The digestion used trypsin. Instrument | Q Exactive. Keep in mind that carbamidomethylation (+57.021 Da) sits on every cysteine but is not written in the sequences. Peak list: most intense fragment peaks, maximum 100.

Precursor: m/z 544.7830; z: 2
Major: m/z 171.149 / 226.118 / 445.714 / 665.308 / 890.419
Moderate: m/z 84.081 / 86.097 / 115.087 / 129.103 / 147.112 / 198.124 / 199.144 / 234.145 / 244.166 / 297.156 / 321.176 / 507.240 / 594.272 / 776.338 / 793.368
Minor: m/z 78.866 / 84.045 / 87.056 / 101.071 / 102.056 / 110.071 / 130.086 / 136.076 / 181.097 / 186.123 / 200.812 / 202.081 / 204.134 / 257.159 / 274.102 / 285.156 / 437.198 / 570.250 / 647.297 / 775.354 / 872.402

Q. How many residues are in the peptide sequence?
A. 11 residues long.

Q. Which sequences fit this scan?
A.
1) VVPQASGESSK [high, 99%]

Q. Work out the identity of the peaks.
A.
ion	m/z
y1	147.112
y2	234.145
y3	321.176
y5	507.240
y6	594.272
y7	665.308
y8	793.368
y9	890.419
y9++	445.714
b2	199.144
y1-H2O	129.103
y1-NH3	130.086
y7-H2O	647.297
y8-H2O	775.354
y8-NH3	776.338
y9-H2O	872.402
y9-NH3++	437.198
a2	171.149
internal PQ-CO	198.124
internal PQ	226.118
internal SGE	274.102
internal PQA	297.156
internal PQASGE	570.250
imm(E-H2O)	84.045
imm(K-NH3)	84.081
imm(Q)	101.071
imm(E)	102.056